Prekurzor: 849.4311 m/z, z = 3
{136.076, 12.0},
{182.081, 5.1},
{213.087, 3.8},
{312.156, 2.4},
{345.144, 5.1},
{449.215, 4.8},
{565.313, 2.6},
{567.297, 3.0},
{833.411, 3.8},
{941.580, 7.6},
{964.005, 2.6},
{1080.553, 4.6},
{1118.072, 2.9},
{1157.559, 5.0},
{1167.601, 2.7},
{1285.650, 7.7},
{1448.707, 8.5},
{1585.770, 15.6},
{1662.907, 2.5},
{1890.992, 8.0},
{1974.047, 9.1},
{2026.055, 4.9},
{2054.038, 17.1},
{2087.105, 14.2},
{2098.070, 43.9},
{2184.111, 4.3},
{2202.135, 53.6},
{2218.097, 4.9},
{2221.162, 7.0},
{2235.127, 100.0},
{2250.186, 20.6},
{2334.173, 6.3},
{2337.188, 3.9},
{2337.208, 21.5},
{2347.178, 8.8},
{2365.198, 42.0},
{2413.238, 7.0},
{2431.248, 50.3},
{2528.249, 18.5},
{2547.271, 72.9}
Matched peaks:
182.081 y1
345.144 y2
1157.559 y10
1285.650 y11
1448.707 y12
1585.770 y13
2098.070 y18
2235.127 y19
1118.072 y19^2
2334.173 y20
1167.601 y20^2
2431.248 y21
213.087 b2
312.156 b3
449.215 b4
833.411 b8
1974.047 b17
2202.135 b20
2365.198 b21
2218.097 y19-NH3
2413.238 y21-H2O
1080.553 b10-H2O
2184.111 b20-H2O
2347.178 b21-H2O
2337.208 a21
136.076 immonium Y
Peptide: DPVHGDVIKHYKIRSLDNGGYY, 99%
Modifications: none | Elemental formula: C115H172N32O34 | Calculated monoisotopic mass: 2545.2714 Da | Precursor mass error: +0.0 ppm | From protein: Tyrosine-protein kinase Lyn (LYN, P07948) | Location: 173-194 | Protein's organism: Homo sapiens | Observed mass: 2545.271 Da | Stretches of unproven order: G5-I8, I13-D17, N18-G20

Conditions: Sample from Homo sapiens. Recorded for this sample: strain: C1R.B*07:02; material: B-lymphoblastoid cells; genotype: transfected with HLA-B*07:02; treatment: uninfected; extract: HLA class I peptides immunopurified with W6/32 antibody; fraction: pool 8. Sample preparation did not include digestion with a protease. Analysis was carried out on Q Exactive.